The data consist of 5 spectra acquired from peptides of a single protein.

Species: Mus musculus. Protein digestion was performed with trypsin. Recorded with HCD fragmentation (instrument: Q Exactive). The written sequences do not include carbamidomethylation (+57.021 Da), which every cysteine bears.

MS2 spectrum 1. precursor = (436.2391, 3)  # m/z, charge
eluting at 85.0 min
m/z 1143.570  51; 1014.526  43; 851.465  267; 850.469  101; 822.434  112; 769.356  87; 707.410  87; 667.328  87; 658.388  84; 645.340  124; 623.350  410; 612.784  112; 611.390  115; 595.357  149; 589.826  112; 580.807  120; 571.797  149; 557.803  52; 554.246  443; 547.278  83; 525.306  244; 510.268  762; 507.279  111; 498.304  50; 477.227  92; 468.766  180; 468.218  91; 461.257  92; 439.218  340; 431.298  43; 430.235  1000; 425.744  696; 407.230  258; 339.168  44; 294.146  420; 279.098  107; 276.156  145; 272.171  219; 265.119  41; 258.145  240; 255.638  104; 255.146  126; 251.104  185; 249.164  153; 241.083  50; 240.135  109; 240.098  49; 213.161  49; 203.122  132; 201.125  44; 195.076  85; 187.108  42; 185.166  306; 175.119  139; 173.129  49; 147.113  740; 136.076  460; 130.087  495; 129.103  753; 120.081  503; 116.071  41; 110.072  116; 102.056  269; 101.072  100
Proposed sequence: QEIRLIDYEK - very high
Peak labels: 101.072 [a1], 102.056 [immonium E], 129.103 [y1-H2O], 130.087 [y1-NH3], 136.076 [immonium Y], 147.113 [y1], 240.098 [b2-H2O], 241.083 [b2-NH3], 251.104 [internal DY-CO], 255.146 [b4-H2O++], 255.638 [b4-NH3++], 258.145 [y2-H2O], 276.156 [y2], 279.098 [internal DY], 425.744 [b7-H2O++], 430.235 [parent-H2O+++], 439.218 [y3], 468.766 [y7++], 498.304 [internal RLID], 507.279 [b8-H2O++], 510.268 [b4-NH3], 525.306 [y8++], 554.246 [y4], 571.797 [b9-H2O++], 580.807 [b9++], 589.826 [y9++], 623.350 [b5-NH3], 667.328 [y5], 850.469 [b7-H2O], 851.465 [b7-NH3], 1014.526 [b8-NH3], 1143.570 [b9-NH3]

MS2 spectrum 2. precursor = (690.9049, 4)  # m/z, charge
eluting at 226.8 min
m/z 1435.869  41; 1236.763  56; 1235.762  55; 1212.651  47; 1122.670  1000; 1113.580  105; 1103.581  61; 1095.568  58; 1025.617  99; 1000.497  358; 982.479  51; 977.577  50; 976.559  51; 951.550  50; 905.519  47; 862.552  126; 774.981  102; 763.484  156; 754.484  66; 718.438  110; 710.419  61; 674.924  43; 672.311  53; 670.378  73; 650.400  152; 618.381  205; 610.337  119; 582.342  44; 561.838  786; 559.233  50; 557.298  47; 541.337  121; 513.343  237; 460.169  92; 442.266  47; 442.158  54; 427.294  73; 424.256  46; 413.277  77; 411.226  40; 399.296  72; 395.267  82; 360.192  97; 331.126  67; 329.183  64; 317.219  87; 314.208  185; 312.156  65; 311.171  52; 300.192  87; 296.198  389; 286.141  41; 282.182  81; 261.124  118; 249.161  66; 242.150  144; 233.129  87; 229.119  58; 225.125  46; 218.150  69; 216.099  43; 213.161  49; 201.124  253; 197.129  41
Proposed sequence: LQSLVESQDLVISLLPYVLHPVVAK - very high
Peak labels: 197.129 [internal PV], 201.124 [y2-NH3], 213.161 [internal LV], 216.099 [internal QS], 218.150 [y2], 225.125 [b2-NH3], 229.119 [internal VE], 233.129 [internal PY-CO], 242.150 [b2], 261.124 [internal PY], 296.198 [internal PVV], 300.192 [y3-NH3], 311.171 [b3-H2O], 312.156 [b3-NH3], 314.208 [internal ISL], 317.219 [y3], 329.183 [b3], 331.126 [internal SQD], 360.192 [internal PYV], 413.277 [internal LVIS], 424.256 [b4-H2O], 427.294 [internal ISLL], 442.266 [b4], 460.169 [internal ESQD], 513.343 [y5], 541.337 [b5], 561.838 [y10++], 610.337 [internal PYVLH], 618.381 [y11++], 650.400 [y6], 670.378 [b6], 674.924 [y12++], 718.438 [y13++], 763.484 [y7], 774.981 [y14++], 862.552 [y8], 982.479 [b9-H2O], 1000.497 [b9], 1025.617 [y9], 1095.568 [b10-H2O], 1113.580 [b10], 1122.670 [y10], 1212.651 [b11], 1235.762 [y11], 1236.763 [y11 isotope], 1435.869 [y13]

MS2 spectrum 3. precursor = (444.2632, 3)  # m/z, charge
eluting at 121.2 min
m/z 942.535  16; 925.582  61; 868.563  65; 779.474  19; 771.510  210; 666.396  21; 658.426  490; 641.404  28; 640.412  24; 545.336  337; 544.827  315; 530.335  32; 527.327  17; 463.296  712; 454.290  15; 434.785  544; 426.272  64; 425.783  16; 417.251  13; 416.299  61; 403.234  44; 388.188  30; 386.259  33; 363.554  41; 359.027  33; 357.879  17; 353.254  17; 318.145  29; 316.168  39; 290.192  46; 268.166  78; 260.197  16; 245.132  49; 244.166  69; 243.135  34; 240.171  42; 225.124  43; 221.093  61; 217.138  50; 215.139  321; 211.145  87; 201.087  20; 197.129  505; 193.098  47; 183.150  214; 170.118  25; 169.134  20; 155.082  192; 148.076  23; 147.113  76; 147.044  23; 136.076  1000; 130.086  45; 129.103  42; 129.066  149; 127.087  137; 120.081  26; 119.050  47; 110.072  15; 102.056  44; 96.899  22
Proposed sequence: EIYGPILERIK - very high
Peak labels: 102.056 [a1], 127.087 [internal GP-CO], 129.103 [y1-H2O], 130.086 [y1-NH3], 136.076 [immonium Y], 147.113 [y1], 155.082 [internal GP], 183.150 [internal PI-CO], 193.098 [internal YG-CO], 211.145 [internal PI], 215.139 [a2], 221.093 [internal YG], 225.124 [b2-H2O], 243.135 [b2], 260.197 [y2], 268.166 [internal GPI], 318.145 [internal YGP], 363.554 [y9+++], 386.259 [y6++], 388.188 [b3-H2O], 416.299 [y3], 425.783 [y7-H2O++], 426.272 [y7-NH3++], 434.785 [y7++], 454.290 [y8-H2O++], 463.296 [y8++], 527.327 [y4-H2O], 544.827 [y9++], 545.336 [y4], 640.412 [y5-H2O], 641.404 [y5-NH3], 658.426 [y5], 771.510 [y6], 868.563 [y7], 925.582 [y8]

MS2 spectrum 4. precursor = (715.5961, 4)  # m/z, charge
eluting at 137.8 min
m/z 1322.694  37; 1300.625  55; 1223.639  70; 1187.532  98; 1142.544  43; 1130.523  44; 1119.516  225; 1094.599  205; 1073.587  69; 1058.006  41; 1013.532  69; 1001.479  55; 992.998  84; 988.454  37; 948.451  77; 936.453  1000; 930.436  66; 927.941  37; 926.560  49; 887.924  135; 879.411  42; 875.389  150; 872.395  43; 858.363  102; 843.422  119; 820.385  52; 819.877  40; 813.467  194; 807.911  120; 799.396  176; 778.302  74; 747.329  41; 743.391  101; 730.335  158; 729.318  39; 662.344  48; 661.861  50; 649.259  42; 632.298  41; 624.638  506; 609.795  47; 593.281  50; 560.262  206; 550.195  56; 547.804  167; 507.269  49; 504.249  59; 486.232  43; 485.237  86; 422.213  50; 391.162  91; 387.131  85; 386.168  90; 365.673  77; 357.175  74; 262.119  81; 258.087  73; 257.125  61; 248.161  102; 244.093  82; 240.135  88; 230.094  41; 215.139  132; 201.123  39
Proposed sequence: GAQEVFNELPCEYVEPHELREVSK - very high
Peak labels: 244.093 [internal NE], 257.125 [b3], 262.119 [internal FN], 357.175 [internal QEV], 386.168 [b4], 387.131 [internal PCE], 391.162 [internal FNE], 485.237 [b5], 504.249 [internal QEVF], 547.804 [y9++], 550.195 [internal PCEY], 624.638 [y15+++], 632.298 [b6], 661.861 [y11++], 729.318 [b7-NH3], 743.391 [y12++], 799.396 [y13-NH3++], 807.911 [y13++], 858.363 [b8-NH3], 875.389 [b8], 879.411 [y14-NH3++], 887.924 [y14++], 927.941 [y15-NH3++], 936.453 [y15++], 992.998 [y16++], 1094.599 [y9], 1223.639 [y10], 1322.694 [y11]

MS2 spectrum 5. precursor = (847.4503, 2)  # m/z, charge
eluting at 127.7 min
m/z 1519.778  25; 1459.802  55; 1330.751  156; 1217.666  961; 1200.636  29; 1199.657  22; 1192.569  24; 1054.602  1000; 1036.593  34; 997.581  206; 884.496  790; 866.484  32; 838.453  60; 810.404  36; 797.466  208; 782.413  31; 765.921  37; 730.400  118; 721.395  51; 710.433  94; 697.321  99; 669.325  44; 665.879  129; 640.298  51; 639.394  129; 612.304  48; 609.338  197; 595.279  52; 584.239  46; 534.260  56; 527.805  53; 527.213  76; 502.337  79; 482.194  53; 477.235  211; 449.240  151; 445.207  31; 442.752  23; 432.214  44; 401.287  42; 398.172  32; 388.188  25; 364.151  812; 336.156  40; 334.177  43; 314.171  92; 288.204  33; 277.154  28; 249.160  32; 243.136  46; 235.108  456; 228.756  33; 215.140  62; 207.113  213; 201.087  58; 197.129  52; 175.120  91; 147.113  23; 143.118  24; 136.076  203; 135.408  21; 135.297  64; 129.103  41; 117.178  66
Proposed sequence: YAEIYGISSAHTLLR - very high
Peak labels: 136.076 [immonium Y], 175.120 [y1], 197.129 [internal TL-H2O], 201.087 [internal AE], 207.113 [a2], 215.140 [internal TL], 235.108 [b2], 243.136 [internal EI], 249.160 [internal IY-CO], 277.154 [internal IY], 288.204 [y2], 314.171 [internal AEI], 334.177 [internal IYG], 336.156 [a3], 364.151 [b3], 401.287 [y3], 442.752 [y8++], 449.240 [a4], 477.235 [b4], 502.337 [y4], 527.805 [y10++], 609.338 [y11++], 612.304 [a5], 639.394 [y5], 640.298 [b5], 665.879 [y12++], 669.325 [a6], 697.321 [b6], 710.433 [y6], 721.395 [y13-H2O++], 730.400 [y13++], 765.921 [y14++], 782.413 [a7], 797.466 [y7], 810.404 [b7], 838.453 [parent-H2O++], 866.484 [y8-H2O], 884.496 [y8], 997.581 [y9], 1036.593 [y10-H2O], 1054.602 [y10], 1192.569 [b11], 1199.657 [y11-H2O], 1200.636 [y11-NH3], 1217.666 [y11], 1330.751 [y12], 1459.802 [y13], 1519.778 [b14]

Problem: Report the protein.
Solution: Alpha-aminoadipic semialdehyde synthase, mitochondrial (Aass, Q99K67).

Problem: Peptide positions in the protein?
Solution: QEIRLIDYEK (129-138), GAQEVFNELPCEYVEPHELREVSK (230-253), LQSLVESQDLVISLLPYVLHPVVAK (540-564), YAEIYGISSAHTLLR (708-722), EIYGPILERIK (902-912).

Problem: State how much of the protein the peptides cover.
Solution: A total of 85 of 926 residues (9%).